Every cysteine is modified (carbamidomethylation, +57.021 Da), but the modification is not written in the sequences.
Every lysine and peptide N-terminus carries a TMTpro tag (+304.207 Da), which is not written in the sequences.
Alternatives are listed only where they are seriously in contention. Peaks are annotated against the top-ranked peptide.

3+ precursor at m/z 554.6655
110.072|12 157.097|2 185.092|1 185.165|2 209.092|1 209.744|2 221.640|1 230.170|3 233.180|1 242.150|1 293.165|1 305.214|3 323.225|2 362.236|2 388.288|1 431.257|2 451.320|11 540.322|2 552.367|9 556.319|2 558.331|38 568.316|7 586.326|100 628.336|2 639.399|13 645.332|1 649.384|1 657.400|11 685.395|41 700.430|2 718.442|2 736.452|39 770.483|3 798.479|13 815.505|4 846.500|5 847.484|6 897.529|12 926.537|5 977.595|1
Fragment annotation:
- immonium H, 110.072
- internal PS-CO, 157.097
- internal PS, 185.092
- internal LQ, 242.150
- cleaved tag, 305.214
- b_1, 362.236
- b_2-H2O, 431.257
- y_1, 451.320
- y_2, 552.367
- a_3, 558.331
- b_3-H2O, 568.316
- b_3, 586.326
- y_3, 639.399
- a_4, 657.400
- b_4, 685.395
- y_4-H2O, 718.442
- y_4, 736.452
- a_5, 770.483
- b_5, 798.479
- y_5-H2O, 846.500
- y_5-NH3, 847.484
- b_6, 926.537
- y_6, 977.595
Proposed peptide: GSHVLQPSTK
Probability correct: 0.99
Competing matches: nothing close
PTMs: only the fixed ones | Chemical formula: C61[13C]14H126N16[15N]4O21 | Calculated monoisotopic mass: 1660.9757 Da | Intensity explained: 89% | Bonds covered: 8 of 9 | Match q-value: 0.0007 | Source protein: Obscurin-like (LOC103049927, A0A9F5IZZ2)

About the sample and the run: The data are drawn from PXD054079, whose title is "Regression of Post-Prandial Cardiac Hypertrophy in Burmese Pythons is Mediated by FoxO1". In terms of species, the sample is from Python bivittatus. Recorded for this sample: material: heart ventricle tissue; mixed: pooled feeding timepoints (TMT multiplex). Proteolytic enzyme: trypsin. Source instrument: Q Exactive HF-X. Fragment peaks have been charge-reduced to 1+ wherever their charge could be determined.